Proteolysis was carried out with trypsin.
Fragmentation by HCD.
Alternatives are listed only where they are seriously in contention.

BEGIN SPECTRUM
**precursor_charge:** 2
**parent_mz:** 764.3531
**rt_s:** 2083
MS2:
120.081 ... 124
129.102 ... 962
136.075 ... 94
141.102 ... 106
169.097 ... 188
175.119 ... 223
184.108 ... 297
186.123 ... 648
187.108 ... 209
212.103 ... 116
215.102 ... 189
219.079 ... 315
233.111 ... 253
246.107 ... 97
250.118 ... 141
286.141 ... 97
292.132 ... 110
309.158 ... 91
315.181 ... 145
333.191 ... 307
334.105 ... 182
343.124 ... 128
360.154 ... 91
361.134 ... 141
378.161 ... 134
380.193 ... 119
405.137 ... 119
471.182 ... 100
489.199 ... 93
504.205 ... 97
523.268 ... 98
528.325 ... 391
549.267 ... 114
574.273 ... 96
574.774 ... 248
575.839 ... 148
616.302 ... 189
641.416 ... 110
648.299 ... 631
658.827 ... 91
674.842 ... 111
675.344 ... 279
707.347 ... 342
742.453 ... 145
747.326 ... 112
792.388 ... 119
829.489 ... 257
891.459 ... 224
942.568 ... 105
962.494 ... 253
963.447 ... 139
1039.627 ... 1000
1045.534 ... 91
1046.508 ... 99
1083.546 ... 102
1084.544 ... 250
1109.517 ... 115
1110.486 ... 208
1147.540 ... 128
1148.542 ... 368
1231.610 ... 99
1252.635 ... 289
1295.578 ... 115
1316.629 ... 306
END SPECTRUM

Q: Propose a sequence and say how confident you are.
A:
1. GKFSEKDVAM[Oxidation]ADVD (0.99)

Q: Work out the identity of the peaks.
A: 120.081 immonium F; 169.097 b2-NH3; 186.123 b2; 215.102 y2-H2O; 233.111 y2; 286.141 internal DVA; 315.181 b3-H2O; 333.191 b3; 334.105 internal M[Oxidation]AD; 549.267 b5; 648.299 b12++; 792.388 b7; 891.459 b8; 962.494 b9; 1045.534 b10-CH4SO; 1109.517 b10; 1295.578 b12